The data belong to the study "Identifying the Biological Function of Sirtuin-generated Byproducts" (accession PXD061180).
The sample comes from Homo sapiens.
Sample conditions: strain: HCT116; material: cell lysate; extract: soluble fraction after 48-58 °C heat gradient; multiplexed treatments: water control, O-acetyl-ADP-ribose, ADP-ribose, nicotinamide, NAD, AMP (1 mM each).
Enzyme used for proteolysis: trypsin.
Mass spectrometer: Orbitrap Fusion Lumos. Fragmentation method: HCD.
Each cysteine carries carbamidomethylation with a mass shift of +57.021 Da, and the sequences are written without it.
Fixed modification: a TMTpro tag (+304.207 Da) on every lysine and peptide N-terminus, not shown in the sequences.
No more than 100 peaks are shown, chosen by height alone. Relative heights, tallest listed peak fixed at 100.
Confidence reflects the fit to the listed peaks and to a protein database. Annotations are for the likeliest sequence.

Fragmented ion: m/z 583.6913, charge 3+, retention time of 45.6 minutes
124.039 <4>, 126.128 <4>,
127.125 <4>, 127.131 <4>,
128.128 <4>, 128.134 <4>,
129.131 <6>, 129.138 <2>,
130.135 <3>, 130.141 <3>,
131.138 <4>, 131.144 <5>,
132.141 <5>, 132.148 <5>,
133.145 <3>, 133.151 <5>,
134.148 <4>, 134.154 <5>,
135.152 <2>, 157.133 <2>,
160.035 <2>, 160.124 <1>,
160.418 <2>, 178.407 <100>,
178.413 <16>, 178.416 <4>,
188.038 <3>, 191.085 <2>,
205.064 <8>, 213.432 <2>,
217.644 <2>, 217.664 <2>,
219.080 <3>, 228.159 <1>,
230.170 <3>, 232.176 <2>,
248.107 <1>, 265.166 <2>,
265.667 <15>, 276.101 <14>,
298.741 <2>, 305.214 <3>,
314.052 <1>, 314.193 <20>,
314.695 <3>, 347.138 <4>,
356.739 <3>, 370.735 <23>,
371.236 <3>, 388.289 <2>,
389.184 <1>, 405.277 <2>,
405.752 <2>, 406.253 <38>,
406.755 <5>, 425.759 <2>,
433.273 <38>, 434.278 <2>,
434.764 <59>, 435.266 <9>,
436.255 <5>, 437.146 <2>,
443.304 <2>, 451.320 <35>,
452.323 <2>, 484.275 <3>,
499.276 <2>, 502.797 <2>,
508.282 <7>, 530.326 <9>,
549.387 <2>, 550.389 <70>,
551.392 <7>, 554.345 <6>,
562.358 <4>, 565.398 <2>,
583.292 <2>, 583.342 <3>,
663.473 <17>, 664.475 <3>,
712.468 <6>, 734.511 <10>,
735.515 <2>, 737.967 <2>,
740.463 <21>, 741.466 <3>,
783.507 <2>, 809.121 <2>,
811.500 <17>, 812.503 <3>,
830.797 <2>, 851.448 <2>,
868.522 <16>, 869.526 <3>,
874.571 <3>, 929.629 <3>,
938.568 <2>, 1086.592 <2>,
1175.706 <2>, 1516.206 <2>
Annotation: 451.320: y(1) | 550.389: y(2) | 663.473: y(3) | 734.511: y(4) | 938.568: y(6) | 433.273: b(2) | 530.326: b(3) | 740.463: b(5) | 811.500: b(6) | 868.522: b(7) | 1086.592: b(9) | 874.571: y(6)-CH4SO | 405.277: a(2) | 712.468: a(5) | 783.507: a(6) | 562.358: prec-CH4SO^3+ | 276.101: internal AGM(+15.99) | 347.138: internal AGM(+15.99)A | 389.184: internal LAGM(+15.99) | 436.255: internal PPLAG | 583.292: internal PPLAGM(+15.99) | 305.214: cleaved tag | 126.128: tag reporter | 127.125: tag reporter | 127.131: tag reporter | 128.128: tag reporter | 128.134: tag reporter | 129.131: tag reporter | 129.138: tag reporter | 130.135: tag reporter | 130.141: tag reporter | 131.138: tag reporter | 131.144: tag reporter | 132.141: tag reporter | 132.148: tag reporter | 133.145: tag reporter | 133.151: tag reporter | 134.148: tag reporter | 134.154: tag reporter | 135.152: tag reporter | 434.278: b(2) isotope | 452.323: y(1) isotope | 551.392: y(2) isotope | 664.475: y(3) isotope | 735.515: y(4) isotope | 741.466: b(5) isotope | 812.503: b(6) isotope | 869.526: b(7) isotope
Possible sequences:
1) GAPPLAGM(+15.99)AIVK: 99%
Mods: oxidation on M8
Molecular formula: C67[13C]14H139N15[15N]4O20S
Theoretical neutral mass: 1748.0516 Da
Mass error: +0.3 ppm
Bond coverage: 9 of 11
Protein match: Transcription intermediary factor 1-beta (TRIM28, Q13263)
Taxon: Homo sapiens
Cleavage: one end was not made by the enzyme